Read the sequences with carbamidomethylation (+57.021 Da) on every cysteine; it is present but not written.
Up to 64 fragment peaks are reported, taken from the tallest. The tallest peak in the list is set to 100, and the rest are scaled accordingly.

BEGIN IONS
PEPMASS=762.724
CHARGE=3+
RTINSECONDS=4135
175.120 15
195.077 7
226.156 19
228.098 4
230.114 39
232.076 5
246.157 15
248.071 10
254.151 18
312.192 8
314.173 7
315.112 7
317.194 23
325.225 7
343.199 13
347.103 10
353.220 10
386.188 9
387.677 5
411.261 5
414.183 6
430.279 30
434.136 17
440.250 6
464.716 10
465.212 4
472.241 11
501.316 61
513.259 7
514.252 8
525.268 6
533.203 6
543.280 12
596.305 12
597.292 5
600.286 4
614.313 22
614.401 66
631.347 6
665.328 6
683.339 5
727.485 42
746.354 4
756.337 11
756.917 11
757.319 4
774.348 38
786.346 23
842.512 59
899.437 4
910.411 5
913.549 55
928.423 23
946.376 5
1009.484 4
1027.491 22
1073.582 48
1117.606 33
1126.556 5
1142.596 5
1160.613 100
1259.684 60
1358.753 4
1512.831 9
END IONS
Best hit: TQLEAACPGVVSCADILALAAR [very strong]
Modifications: only the fixed ones; Elemental formula: C96H164N28O32S2; Theoretical neutral mass: 2285.1508 Da; Measured neutral mass: 2285.150 Da; Order not fixed by the main ion series: T1-Q2, P8-G9
Peak identities: 1160.613 is y11; 614.401 is y6; 501.316 is y5; 1259.684 is y12; 842.512 is y8; 913.549 is y9; 1073.582 is y10; 727.485 is y7; 230.114 is b2; 774.348 is b7; 430.279 is y4; 317.194 is y3; 928.423 is b9; 614.313 is b6; 1027.491 is b10; 254.151 is int(PGV); 434.136 is int(SCAD); 175.120 is y1; 246.157 is y2; 343.199 is b3; 596.305 is b6-H2O; 543.280 is b5; 756.917 is y15++; 756.337 is b7-H2O; 472.241 is b4; 347.103 is int(CAD); 353.220 is int(PGVV); 248.071 is int(SC); 1512.831 is y15; 315.112 is int(CPG); 314.173 is int(LEA); 414.183 is int(CPGV); 440.250 is int(PGVVS); 525.268 is b5-H2O; 232.076 is int(AC); 1126.556 is b11; 597.292 is b6-NH3; 910.411 is b9-H2O; 1142.596 is y11-H2O; 757.319 is b7-NH3; 600.286 is int(PGVVSC); 1009.484 is b10-H2O; 1358.753 is y13; 746.354 is a7

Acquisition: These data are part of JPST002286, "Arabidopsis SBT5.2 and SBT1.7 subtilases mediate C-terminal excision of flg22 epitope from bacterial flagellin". Sample details: organism: Arabidopsis thaliana; strain: Columbia; material: submerged culture medium; genotype: wild type; medium: B5 liquid medium with 1% sucrose; extract: Lys-C/trypsin digest. Proteins were cut into peptides with trypsin. Spectra from Q Exactive, fragmentation method HCD.